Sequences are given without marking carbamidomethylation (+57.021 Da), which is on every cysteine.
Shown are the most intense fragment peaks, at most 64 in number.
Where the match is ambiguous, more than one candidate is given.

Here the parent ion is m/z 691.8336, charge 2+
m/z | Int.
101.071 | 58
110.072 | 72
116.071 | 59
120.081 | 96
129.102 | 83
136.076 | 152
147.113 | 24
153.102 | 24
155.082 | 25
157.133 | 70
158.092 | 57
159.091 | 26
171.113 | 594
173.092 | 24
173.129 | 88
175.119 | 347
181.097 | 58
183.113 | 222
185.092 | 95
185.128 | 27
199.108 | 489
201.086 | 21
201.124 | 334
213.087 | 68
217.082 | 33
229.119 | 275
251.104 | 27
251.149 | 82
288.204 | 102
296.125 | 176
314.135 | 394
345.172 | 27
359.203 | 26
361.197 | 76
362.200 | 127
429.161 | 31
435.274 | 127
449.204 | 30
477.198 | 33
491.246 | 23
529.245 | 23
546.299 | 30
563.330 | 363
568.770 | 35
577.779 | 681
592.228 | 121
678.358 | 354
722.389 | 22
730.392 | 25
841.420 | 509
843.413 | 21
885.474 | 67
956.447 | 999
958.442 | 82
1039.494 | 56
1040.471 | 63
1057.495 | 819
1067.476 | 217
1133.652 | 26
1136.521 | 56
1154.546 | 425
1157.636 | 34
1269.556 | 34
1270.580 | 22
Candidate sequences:
  LDPTDYDQFLR	very strong
Modified residues: none; Mass error: +0.9 ppm; Bonds covered: 9 of 10; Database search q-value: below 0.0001; Organism: Paracoccus denitrificans; Observed mass: 1381.653 Da
Assigned peaks:
y1: 175.119
y2: 288.204
y3: 435.274
y4: 563.330
y5: 678.358
y6: 841.420
y7: 956.447
y8: 1057.495
y9: 1154.546
y9 2+: 577.779
b2: 229.119
y1-NH3: 158.092
y4-NH3: 546.299
y8-H2O: 1039.494
y8-NH3: 1040.471
y9-H2O 2+: 568.770
a2: 201.124
internal-PT-CO: 171.113
internal-PT-H2O: 181.097
internal-DP-CO: 185.092
internal-PT: 199.108
internal-DP: 213.087
internal-TD: 217.082
internal-DPT-H2O: 296.125
internal-DPT: 314.135
internal-DPTD: 429.161
internal-PTDY: 477.198
internal-PTDYD: 592.228
imm(Q): 101.071
imm(F): 120.081
imm(Y): 136.076

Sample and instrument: The material is from Paracoccus denitrificans PD1222. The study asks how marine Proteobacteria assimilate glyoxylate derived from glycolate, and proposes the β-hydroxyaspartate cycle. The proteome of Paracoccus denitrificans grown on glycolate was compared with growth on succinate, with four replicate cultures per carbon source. Proteins were digested with trypsin. Measured on Q Exactive.